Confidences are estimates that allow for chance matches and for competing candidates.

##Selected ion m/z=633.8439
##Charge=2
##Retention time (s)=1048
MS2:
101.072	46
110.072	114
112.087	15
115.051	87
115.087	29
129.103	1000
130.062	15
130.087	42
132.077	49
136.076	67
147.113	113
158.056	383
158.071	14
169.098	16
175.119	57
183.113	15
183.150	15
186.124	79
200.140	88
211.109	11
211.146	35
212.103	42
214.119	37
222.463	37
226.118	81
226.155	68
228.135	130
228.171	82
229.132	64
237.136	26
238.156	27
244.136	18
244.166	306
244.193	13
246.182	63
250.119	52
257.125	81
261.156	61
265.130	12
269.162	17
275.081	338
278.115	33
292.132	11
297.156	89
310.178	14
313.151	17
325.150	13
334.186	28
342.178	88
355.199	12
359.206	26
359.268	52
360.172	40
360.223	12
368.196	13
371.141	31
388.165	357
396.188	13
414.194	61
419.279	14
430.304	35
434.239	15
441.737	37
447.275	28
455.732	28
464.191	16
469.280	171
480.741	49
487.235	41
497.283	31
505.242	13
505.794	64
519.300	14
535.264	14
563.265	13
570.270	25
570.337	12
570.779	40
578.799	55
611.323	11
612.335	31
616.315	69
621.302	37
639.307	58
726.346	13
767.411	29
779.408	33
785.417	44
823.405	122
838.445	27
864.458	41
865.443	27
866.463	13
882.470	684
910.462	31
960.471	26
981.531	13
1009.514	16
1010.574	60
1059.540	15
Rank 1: [Carbamyl]-NVKPSQTPQPK
ID confidence: 99%
Mods: carbamylation on the N-terminus
Molecular formula: C54H91N17O18
Monoisotopic mass: 1265.6728 Da
Precursor error: +0.4 ppm
Share of listed intensity explained: 48%
Bond coverage: 7 of 10
Measured neutral mass: 1265.673 Da
Residues whose order the peaks leave open: S5-T7, P8-Q9
Interpreted peaks: 101.072 [imm(Q)], 129.103 [y1-H2O], 130.062 [a1], 130.087 [y1-NH3], 147.113 [y1], 158.056 [b1], 226.155 [y2-H2O], 229.132 [a2], 244.166 [y2], 257.125 [b2], 313.151 [int(PSQ)], 355.199 [y3-NH3], 368.196 [b3-NH3], 441.737 [y8++], 469.280 [y4], 639.307 [int(PSQTPQ)], 767.411 [y7-H2O], 785.417 [y7], 864.458 [y8-H2O], 865.443 [y8-NH3], 882.470 [y8], 1010.574 [y9]

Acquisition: Sample organism: Homo sapiens. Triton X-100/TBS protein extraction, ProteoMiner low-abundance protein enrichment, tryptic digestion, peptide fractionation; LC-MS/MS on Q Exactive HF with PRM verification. Fragmented by HCD.